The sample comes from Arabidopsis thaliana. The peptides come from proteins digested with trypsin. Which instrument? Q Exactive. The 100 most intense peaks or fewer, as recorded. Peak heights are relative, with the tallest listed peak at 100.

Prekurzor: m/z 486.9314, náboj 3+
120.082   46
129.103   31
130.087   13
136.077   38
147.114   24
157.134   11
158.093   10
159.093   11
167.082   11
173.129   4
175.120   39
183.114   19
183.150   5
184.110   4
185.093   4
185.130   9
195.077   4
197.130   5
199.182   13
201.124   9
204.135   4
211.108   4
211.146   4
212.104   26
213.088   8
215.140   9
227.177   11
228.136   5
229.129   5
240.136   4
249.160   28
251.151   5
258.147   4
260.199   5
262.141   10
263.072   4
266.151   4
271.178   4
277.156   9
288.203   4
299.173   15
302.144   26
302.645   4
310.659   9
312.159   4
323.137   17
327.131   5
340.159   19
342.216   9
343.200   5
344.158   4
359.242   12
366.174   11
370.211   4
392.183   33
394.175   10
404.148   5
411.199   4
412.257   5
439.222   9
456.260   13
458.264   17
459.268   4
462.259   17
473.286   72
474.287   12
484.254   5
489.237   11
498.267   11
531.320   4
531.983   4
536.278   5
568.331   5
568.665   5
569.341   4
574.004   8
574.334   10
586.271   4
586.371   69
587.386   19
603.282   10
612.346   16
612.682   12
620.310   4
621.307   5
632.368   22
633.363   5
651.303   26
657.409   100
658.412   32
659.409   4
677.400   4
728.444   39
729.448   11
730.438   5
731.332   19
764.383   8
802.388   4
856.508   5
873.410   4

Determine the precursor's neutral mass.
From (m/z − 1.00728) × 3 we get 1457.772 Da.

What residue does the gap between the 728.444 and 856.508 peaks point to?
Difference 128.064, in line with glutamine (Q) (residue mass 128.059).

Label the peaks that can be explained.
175.120 -> y1 +R, 288.203 -> y2 +L, 359.242 -> y3 +A, 473.286 -> y4 +N, 586.371 -> y5 +L, 657.409 -> y6 +A, 728.444 -> y7 +A, 856.508 -> y8 +Q, 277.156 -> b2 +LY, 392.183 -> b3 +D, 489.237 -> b4 +P, 603.282 -> b5 +N, 731.332 -> b6 +Q, 873.410 -> b8 +AA, 158.093 -> y1-NH3, 271.178 -> y2-NH3, 342.216 -> y3-NH3, 456.260 -> y4-NH3, 249.160 -> a2, 157.134 -> int. AL-CO, 184.110 -> int. PN-CO, 185.093 -> int. DP-CO, 185.130 -> int. AL, 212.104 -> int. PN, 213.088 -> int. DP, 228.136 -> int. LN, 299.173 -> int. ALN, 327.131 -> int. DPN, 370.211 -> int. AALN, 411.199 -> int. PNQA, 412.257 -> int. LNAL, 136.077 -> Y immonium, 474.287 -> y4 isotope, 658.412 -> y6 isotope, 729.448 -> y7 isotope

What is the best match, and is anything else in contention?
LYDPNQAALNALR, high

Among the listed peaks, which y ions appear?
y1, y2, y3, y4, y5, y6, y7 and y8.

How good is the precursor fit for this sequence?
We calculate m/z 486.9282, so the error is +6.6 ppm.

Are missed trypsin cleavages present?
No site was missed.